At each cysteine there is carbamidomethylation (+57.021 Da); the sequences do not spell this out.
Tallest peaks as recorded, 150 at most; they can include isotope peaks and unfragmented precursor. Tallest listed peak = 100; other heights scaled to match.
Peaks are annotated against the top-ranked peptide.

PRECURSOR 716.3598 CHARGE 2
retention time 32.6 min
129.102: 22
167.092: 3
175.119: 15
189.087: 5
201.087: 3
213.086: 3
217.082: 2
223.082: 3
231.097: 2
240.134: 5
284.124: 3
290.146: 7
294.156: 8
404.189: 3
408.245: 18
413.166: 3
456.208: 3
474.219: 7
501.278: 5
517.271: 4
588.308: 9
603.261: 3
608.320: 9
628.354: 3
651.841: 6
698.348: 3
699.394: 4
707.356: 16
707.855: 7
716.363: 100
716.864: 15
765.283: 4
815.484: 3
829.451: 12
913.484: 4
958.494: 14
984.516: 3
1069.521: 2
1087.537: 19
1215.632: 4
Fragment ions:
175.119	y1
290.146	y2
404.189	y3
517.271	y4
588.308	y5
829.451	y7
958.494	y8
1087.537	y9
1215.632	y10
608.320	y10^2
217.082	b2
474.219	b4
603.261	b5
1069.521	y9-H2O
456.208	b4-H2O
189.087	a2
707.356	precursor-H2O^2
707.855	precursor-H2O^2+i
Likeliest peptide: SEKEQ[+0.9840]LQALNDR
ID confidence: 99%
Could also be: -
PTMs: deamidation on Q5 | Chemical formula: C58H98N18O24 | Precursor mass error: +3.4 ppm | Intensity explained: 39% | Protein: Neurofilament heavy polypeptide (NEFH, P12036) | Taxon: Homo sapiens | Precursor neutral mass: 1430.705 Da

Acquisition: This sample is of Homo sapiens origin. Conditions of this sample: clinical group: histologically normal; time: adult; material: spinal cord; extract: basic reversed-phase peptide fractionation; method: basic reversed-phase fractionation, LTQ Orbitrap Elite; fraction: 16. Proteins were digested with trypsin. MS/MS fragmentation: HCD.